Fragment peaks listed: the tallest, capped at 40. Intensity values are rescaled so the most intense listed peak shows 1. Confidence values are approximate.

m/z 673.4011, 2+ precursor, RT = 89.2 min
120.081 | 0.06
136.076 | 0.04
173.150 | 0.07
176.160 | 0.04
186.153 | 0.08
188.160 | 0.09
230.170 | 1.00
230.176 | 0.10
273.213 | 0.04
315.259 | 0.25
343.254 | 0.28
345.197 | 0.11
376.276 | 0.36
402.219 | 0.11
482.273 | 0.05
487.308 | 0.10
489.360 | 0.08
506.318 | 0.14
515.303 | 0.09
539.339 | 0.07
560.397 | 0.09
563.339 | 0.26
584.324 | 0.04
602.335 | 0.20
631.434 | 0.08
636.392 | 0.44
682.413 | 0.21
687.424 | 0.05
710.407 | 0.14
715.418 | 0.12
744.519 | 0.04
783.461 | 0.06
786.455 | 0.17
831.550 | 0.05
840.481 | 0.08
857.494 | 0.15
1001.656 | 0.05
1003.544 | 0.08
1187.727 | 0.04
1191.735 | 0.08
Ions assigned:
376.28  y1
539.34  y2
636.39  y3
783.46  y4
840.48  y5
1003.54  y6
343.25  b1
506.32  b2
563.34  b3
710.41  b4
315.26  a1
682.41  a4
120.08  immonium F
136.08  immonium Y
230.17  intact tag
Top hit: [TMT6plex]-LYGFPYK[TMT6plex] (very high, 99%)
PTMs: a TMT 6/10/11-plex tag on the N-terminus and a TMT 6/10/11-plex tag on K7; Formula: C62[13C]8H102N10[15N]2O14; Precursor mass error: +2.1 ppm; Observed mass: 1344.788 Da

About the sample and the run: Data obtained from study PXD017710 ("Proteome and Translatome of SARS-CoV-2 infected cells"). Sample species: Homo sapiens. The sample: run type: fraction series; material: cells; fraction: 7. The digestion used trypsin. Instrument used: Q Exactive HF. Fragmentation used: HCD.